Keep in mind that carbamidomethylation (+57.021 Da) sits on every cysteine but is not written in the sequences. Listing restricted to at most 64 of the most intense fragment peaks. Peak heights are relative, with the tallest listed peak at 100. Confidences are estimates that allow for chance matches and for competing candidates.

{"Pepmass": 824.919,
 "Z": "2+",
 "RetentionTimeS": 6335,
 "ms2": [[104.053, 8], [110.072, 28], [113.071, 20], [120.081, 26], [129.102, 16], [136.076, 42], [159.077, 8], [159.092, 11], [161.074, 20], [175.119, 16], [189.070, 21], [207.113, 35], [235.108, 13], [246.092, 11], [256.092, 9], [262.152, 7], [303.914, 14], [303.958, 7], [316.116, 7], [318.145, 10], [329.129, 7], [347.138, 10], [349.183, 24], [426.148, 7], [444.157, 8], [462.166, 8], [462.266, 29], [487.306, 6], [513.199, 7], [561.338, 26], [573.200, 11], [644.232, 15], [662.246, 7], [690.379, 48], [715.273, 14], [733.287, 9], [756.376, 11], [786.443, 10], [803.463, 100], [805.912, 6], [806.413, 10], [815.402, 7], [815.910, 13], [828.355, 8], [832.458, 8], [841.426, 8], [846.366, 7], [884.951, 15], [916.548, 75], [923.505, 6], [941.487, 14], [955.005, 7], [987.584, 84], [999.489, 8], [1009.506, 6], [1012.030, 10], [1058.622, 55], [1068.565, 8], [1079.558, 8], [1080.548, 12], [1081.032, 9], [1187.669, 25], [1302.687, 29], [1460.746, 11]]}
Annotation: 175.119 (y1 +R) | 262.152 (y2 +S) | 349.183 (y3 +S) | 462.266 (y4 +L) | 561.338 (y5 +V) | 690.379 (y6 +E) | 803.463 (y7 +I) | 916.548 (y8 +I) | 987.584 (y9 +A) | 1058.622 (y10 +A) | 1187.669 (y11 +E) | 1302.687 (y12 +D) | 189.070 (b2 +GM) | 246.092 (b3 +G) | 347.138 (b4 +T) | 462.166 (b5 +D) | 662.246 (b7 +EA) | 733.287 (b8 +A) | 846.366 (b9 +I) | 786.443 (y7-NH3) | 329.129 (b4-H2O) | 444.157 (b5-H2O) | 573.200 (b6-H2O) | 644.232 (b7-H2O) | 715.273 (b8-H2O) | 828.355 (b9-H2O) | 161.074 (a2) | 815.910 (parent-H2O++) | 159.077 (internal-GT) | 316.116 (internal-DEA) | 104.053 (immonium M)
Suggested sequence: GMGTDEAAIIEVLSSR
Conf.: 0.99
Not ruled out: none found
Modified residues: none | Molecular formula: C68H117N19O26S | Calculated mass: 1647.8138 Da | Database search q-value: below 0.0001 | Source protein: Annexin A13 (Anxa13, Q99JG3) | Location: 30-45 | Neutral mass: 1647.823 Da

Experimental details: In terms of species, the sample is from Mus musculus. Sample conditions: genotype: wild type; health: healthy. The digestion used trypsin. Instrument: Q Exactive HF-X; fragmentation: HCD.